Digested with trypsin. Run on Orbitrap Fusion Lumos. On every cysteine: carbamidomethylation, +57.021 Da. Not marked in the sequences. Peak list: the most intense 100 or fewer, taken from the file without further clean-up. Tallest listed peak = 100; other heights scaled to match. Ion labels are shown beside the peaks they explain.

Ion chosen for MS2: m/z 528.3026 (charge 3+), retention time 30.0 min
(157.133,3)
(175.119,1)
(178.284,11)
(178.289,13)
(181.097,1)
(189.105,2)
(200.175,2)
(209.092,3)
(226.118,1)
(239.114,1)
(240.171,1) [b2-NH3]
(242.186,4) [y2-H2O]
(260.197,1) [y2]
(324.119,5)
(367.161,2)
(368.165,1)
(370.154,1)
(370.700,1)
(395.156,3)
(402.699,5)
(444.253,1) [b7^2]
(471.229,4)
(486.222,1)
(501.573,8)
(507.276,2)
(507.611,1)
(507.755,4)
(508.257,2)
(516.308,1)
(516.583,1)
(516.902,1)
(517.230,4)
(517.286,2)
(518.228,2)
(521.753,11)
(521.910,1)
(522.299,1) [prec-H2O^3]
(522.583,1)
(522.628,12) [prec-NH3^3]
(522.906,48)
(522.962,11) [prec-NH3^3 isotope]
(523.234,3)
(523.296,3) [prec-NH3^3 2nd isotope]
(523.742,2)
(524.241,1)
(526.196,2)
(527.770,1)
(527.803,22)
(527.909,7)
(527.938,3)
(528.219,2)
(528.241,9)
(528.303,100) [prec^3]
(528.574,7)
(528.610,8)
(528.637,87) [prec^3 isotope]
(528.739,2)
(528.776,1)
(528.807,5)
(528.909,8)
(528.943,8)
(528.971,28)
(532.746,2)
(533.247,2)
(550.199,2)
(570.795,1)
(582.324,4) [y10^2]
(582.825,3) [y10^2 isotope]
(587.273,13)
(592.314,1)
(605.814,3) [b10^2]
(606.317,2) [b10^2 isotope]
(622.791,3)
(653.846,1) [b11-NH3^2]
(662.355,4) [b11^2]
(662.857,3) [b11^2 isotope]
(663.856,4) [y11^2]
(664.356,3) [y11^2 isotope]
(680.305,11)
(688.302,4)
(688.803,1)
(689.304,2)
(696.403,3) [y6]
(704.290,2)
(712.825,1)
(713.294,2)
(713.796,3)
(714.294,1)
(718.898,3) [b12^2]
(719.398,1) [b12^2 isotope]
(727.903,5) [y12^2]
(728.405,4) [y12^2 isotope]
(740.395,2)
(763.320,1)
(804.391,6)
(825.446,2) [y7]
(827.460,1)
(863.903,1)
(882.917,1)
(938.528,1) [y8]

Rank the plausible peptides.
KKYPQLEHDAIIK [very high]

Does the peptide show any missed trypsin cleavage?
2; cleavage was missed after K1 and K2.

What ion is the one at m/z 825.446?
m/z 825.446 corresponds to y7, i.e. the last 7 residues (EHDAIIK), charge 1+.